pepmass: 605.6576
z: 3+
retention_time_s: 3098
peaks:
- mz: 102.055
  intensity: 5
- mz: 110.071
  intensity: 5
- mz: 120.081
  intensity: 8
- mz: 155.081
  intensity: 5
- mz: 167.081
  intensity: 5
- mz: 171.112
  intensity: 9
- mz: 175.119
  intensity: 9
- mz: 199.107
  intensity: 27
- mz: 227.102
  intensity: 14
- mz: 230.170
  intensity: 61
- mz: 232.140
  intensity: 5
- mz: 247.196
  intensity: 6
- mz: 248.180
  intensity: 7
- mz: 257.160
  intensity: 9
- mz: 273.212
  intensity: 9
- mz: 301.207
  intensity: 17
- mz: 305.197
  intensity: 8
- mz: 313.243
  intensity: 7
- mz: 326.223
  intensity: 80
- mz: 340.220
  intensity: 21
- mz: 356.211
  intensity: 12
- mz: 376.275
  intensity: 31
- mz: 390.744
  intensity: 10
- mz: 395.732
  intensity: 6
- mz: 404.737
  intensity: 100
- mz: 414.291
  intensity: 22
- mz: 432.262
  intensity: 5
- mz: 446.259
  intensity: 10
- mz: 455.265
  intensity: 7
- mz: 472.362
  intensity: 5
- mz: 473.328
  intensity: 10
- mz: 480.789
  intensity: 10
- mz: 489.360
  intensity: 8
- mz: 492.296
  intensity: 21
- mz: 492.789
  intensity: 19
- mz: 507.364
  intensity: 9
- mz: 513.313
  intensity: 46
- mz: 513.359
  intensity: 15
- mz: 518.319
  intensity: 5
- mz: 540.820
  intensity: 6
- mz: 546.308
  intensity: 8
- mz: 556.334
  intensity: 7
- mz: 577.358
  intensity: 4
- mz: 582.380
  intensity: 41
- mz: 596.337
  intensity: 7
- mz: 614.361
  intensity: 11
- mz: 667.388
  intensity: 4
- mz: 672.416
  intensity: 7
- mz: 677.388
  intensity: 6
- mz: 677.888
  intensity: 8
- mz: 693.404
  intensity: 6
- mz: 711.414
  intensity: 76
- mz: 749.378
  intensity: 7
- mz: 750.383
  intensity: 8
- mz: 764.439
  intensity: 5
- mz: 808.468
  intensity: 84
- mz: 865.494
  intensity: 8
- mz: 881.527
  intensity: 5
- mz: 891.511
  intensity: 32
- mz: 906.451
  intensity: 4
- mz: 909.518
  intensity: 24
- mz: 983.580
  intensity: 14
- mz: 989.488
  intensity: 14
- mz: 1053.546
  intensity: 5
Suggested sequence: [+229.1629]-ALVS[+79.9663]PETPPTPGALR - 99%
PTMs: a TMT 6/10/11-plex tag on the N-terminus and phosphorylation on S4
Elemental formula: C75[13C]4H133N19[15N]O26P
Matched intensity: 63%
Protein match: Rho guanine nucleotide exchange factor 17 (Arhgef17, Q80U35)
Species: Mus musculus
Measured neutral mass: 1813.951 Da
Order not shown by the fragments: S4-E6, P11-L14
Labelled peaks:
102.055 → Imm-E
155.081 → int(PG)
171.112 → int(TP-CO)
175.119 → y1
199.107 → int(TP)
227.102 → int(PE)
230.170 → whole tag
257.160 → y5++
273.212 → a1
301.207 → b1
356.211 → y7++
395.732 → y8-H2O++
404.737 → y8++
414.291 → b2
446.259 → y9-H2O++
455.265 → y9++
513.313 → y5
513.359 → b3
582.380 → b4-H3PO4
614.361 → y6
693.404 → y7-H2O
711.414 → y7
808.468 → y8
891.511 → y9-H2O
906.451 → b6
909.518 → y9
989.488 → b7-H2O

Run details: Material from Mus musculus was analysed. Recorded for this sample: strain: C57BL/6J; material: quadriceps muscle; extract: TiO2 phosphopeptide enrichment (acetyl-lysine flow-through); sex: female; mixed groups: young, aged, aged + Corylin, pooled reference. The peptides result from digestion with trypsin. These spectra were measured on Orbitrap Fusion Lumos.